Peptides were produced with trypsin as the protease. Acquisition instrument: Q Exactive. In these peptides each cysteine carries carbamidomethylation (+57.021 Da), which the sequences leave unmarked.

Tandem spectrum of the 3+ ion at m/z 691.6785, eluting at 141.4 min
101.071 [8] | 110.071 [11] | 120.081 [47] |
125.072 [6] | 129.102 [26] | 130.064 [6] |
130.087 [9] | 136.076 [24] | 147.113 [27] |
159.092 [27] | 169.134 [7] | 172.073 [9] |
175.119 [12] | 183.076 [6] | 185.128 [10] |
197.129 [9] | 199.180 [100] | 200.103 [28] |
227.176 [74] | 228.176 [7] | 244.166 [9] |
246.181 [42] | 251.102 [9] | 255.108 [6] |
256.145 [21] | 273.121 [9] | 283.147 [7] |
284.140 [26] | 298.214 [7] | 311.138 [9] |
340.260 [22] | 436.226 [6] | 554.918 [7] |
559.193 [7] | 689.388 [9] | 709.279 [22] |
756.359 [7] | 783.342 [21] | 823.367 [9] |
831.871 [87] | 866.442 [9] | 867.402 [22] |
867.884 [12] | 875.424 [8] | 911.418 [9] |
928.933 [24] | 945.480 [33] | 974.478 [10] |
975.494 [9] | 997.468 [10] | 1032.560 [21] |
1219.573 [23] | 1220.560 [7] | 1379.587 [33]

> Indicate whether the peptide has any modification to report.
Nope.

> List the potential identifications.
{"LILAPWCDEEEVEKDVK": 0.99}

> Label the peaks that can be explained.
129.102 y1-H2O, 130.087 y1-NH3, 147.113 y1, 159.092 imm(W), 185.128 int(LA), 199.180 a2, 227.176 b2, 246.181 y2, 256.145 int(PW-CO), 284.140 int(PW), 298.214 int(ILA), 340.260 b3, 783.342 y12^2, 823.367 y13-NH3^2, 831.871 y13^2, 867.402 y14^2, 975.494 y8, 1219.573 y10, 1379.587 y11

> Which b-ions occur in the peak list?
b2 and b3.